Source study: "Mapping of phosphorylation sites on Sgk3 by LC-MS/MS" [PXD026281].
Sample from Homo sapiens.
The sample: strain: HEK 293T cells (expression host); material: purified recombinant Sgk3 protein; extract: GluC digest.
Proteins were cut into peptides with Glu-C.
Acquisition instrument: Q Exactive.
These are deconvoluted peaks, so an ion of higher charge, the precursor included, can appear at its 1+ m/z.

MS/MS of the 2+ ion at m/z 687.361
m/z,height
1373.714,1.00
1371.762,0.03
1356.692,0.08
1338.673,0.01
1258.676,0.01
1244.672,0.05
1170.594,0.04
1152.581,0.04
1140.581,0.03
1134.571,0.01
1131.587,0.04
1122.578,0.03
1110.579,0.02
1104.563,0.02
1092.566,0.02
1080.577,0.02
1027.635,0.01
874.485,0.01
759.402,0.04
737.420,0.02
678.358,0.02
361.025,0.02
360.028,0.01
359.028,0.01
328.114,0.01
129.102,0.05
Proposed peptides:
- LEQERKRAQSE - 60%
Identified fragments:
m/z 1373.71: precursor
m/z 1131.59: y9
m/z 678.36: precursor-H2O++
m/z 874.49: y7